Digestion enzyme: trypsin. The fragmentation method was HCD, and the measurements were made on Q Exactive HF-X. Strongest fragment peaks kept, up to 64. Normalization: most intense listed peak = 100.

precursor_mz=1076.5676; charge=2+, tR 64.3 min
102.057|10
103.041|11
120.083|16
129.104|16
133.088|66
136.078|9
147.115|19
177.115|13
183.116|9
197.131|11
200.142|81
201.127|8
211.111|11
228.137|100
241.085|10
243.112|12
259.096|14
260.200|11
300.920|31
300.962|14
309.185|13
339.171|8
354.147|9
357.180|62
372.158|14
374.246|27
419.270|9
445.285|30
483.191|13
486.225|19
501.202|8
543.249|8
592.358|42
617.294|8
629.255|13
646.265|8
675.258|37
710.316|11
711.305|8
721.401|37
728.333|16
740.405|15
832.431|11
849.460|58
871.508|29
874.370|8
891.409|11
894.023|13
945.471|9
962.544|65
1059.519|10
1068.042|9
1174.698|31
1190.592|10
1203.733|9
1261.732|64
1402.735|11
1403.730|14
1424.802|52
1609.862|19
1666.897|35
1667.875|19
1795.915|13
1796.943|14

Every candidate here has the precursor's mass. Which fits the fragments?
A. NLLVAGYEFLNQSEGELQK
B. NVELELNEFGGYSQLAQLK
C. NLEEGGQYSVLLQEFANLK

Candidate C, NLEEGGQYSVLLQEFANLK.

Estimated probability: 0.99
Peak labels: immonium E = 102.057, immonium F = 120.083, y1-H2O = 129.104, immonium Y = 136.078, y1 = 147.115, a2 = 200.142, b2-NH3 = 211.111, b2 = 228.137, int. EE-H2O = 241.085, int. GGQ = 243.112, int. EE = 259.096, y2 = 260.200, b3-H2O = 339.171, b3 = 357.180, int. EGGQ = 372.158, y3 = 374.246, y4 = 445.285, b4 = 486.225, b5 = 543.249, y5 = 592.358, b7-H2O = 710.316, b7-NH3 = 711.305, y6 = 721.401, b7 = 728.333, y7-NH3 = 832.431, y7 = 849.460, b8-NH3 = 874.370, b8 = 891.409, y8 = 962.544, prec-NH3²⁺ = 1068.042, y10 = 1174.698, b11 = 1190.592, y11 = 1261.732, y12 = 1424.802, y14 = 1609.862, y15 = 1666.897, y16 = 1795.915